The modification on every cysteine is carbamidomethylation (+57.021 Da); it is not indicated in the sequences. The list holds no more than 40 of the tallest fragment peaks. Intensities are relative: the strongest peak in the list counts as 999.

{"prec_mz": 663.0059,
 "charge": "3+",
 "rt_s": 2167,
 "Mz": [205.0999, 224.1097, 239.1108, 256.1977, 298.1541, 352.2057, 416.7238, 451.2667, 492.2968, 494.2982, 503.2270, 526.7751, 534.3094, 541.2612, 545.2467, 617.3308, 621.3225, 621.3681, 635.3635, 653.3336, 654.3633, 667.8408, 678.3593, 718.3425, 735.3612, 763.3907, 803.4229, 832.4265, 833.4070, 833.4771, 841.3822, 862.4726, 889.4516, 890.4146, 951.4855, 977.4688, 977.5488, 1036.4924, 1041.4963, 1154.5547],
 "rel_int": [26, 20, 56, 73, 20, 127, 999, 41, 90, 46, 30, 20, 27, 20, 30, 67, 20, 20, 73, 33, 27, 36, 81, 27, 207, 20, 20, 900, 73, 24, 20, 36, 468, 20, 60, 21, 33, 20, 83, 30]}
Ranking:
  THIVTTPGSGFGPGGEGFIR (very high)
Calculated monoisotopic mass: 1985.9959 Da | Precursor error: -0.0 ppm | Explained intensity: 82% | Backbone bonds with an ion: 12 of 19 | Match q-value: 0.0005 | From protein: Aminotransferase, class I/classII (COLO4_17825, A0A1R3JBC4) | Species: Corchorus olitorius | Order taken from the database: T1-H2, P7-G10, G17-R20
Assigned peaks: [(205.0999, "int. GF"), (239.1108, "b2"), (352.2057, "b3"), (416.7238, "y8(2+)"), (451.2667, "b4"), (492.2968, "y4"), (503.2270, "int. PGSGFG"), (534.3094, "b5-H2O"), (621.3225, "y5"), (635.3635, "b6-H2O"), (667.8408, "y14(2+)"), (678.3593, "y6"), (718.3425, "y15(2+)"), (735.3612, "y7"), (832.4265, "y8"), (841.3822, "b18-H2O(2+)"), (889.4516, "y9"), (951.4855, "b10"), (1036.4924, "y10")]

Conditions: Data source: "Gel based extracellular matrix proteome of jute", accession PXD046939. The specimen is from Corchorus olitorius. Experimental condition: strain: O-4; material: seedling. Digestion: trypsin. Spectrometer: TripleTOF 6600.